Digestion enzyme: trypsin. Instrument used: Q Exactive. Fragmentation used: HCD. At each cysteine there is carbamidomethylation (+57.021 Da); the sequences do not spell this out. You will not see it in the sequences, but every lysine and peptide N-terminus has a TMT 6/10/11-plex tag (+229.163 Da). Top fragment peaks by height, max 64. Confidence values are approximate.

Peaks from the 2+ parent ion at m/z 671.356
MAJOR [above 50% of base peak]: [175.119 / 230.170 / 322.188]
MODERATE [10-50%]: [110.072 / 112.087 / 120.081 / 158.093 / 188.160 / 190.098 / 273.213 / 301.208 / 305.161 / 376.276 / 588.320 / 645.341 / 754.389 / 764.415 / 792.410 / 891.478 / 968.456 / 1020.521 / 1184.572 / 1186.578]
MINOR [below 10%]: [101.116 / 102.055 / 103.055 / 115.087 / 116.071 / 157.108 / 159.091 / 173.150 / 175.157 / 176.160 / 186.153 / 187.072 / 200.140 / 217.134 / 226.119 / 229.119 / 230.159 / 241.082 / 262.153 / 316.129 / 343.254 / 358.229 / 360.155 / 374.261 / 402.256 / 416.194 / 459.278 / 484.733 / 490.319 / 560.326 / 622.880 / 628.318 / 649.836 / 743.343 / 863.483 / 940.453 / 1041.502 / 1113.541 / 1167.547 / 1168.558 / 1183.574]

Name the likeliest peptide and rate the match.
  ATGEGFVEFR (very high)

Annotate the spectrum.
102.055 Imm-E
112.087 Imm-R-NH3
120.081 Imm-F
157.108 y1-H2O
158.093 y1-NH3
175.119 y1
187.072 internal GE
229.119 internal VE
230.170 cleaved tag
273.213 a1
301.208 b1
305.161 y2-NH3
322.188 y2
374.261 a2
402.256 b2
459.278 b3
560.326 a4
588.320 b4
645.341 b5
754.389 y6
764.415 a6
792.410 b6
863.483 a7
891.478 b7
940.453 y8
1020.521 b8
1041.502 y9